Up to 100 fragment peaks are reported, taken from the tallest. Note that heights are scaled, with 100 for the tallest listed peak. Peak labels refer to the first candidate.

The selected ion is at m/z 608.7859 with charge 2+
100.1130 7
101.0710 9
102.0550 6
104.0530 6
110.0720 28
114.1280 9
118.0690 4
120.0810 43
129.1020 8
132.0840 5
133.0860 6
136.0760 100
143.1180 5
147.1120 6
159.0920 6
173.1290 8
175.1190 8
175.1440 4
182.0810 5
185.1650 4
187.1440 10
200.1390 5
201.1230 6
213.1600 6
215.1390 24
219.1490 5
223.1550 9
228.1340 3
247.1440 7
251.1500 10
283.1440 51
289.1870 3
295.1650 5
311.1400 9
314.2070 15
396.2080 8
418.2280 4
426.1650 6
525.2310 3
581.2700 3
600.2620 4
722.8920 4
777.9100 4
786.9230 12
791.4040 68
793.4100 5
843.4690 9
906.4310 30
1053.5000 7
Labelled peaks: 102.0550 -> imm. E, 120.0810 -> imm. F, 136.0760 -> imm. Y, 182.0810 -> y1, 283.1440 -> a2, 311.1400 -> b2, 396.2080 -> y6²⁺, 426.1650 -> b3, 581.2700 -> y4, 600.2620 -> prec-NH3²⁺, 791.4040 -> y6, 906.4310 -> b7, 1053.5000 -> y8
Peptide matches: {"YFDPLRNEY": "98%"}
Calculated mass: 1215.5560 Da
Precursor error: +1.0 ppm
Bond coverage: 6 of 8
Measured neutral mass: 1215.557 Da
Residues whose order the peaks leave open: P4-L5, R6-N7

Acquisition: The sample was sourced from Mus musculus. Recorded for this sample: material: brain. The protease here was trypsin. The measurements were made on Q Exactive.